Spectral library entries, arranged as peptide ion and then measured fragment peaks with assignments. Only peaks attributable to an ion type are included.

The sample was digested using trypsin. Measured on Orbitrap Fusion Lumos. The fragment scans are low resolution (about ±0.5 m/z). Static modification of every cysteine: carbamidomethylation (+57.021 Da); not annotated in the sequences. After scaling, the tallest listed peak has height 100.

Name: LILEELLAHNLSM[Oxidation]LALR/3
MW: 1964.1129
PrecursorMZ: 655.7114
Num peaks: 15
157.11 12 y1-H2O
175.15 10 y1
199.17 100 a2
227.15 41 b2
340.25 10 b3
359.26 8 y3
536.00 17 y9²⁺
571.40 15 y10²⁺
628.32 19 y11²⁺
684.74 13 y12²⁺
813.72 34 y14²⁺
819.48 9 y7
869.92 31 y15²⁺
933.43 10 y8
1070.68 9 y9
Confidence: firm, 99%

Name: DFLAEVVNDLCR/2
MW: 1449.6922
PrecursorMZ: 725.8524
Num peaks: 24
120.08 26 imm(F)
157.15 15 y1-H2O
175.16 23 y1
235.15 66 a2
263.14 100 b2
335.24 10 y2
376.23 52 b3
447.25 26 b4
448.26 24 y3
548.35 8 a5
563.32 13 y4
576.33 21 b5
675.43 7 b6
677.31 51 y5
776.35 87 y6
777.34 8 y6 isotope
858.44 10 y7-NH3
860.46 17 a8
875.44 61 y7
876.38 8 y7 isotope
1004.48 64 y8
1005.53 8 y8 isotope
1075.52 68 y9
1188.63 10 y10
Confidence: firm, 99%

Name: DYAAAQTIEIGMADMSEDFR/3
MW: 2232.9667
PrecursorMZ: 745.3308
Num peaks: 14
120.20 91 imm(F)
136.09 88 imm(Y)
175.09 83 y1
251.15 100 a2
279.17 69 b2
322.27 91 y2
350.13 78 b3
566.36 47 y4
653.35 90 y5
721.44 44 b7
784.34 53 y6
899.49 85 y7 or b17²⁺
970.42 82 y8
1158.50 61 y10
Confidence: firm, 99%

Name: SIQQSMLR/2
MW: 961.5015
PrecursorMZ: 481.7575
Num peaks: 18
173.23 100 a2
175.15 15 y1
201.24 16 b2
271.23 3 y2-NH3
288.24 13 y2
329.27 5 b3
372.81 43 y6-H2O²⁺
419.32 8 y3
506.32 32 y4
507.30 2 y4 isotope
616.36 4 y5-H2O
617.35 5 y5-NH3
634.37 38 y5
635.43 2 y5 isotope
744.45 6 y6-H2O
745.46 19 y6-NH3
762.43 76 y6
763.44 7 y6 isotope
Confidence: firm, 99%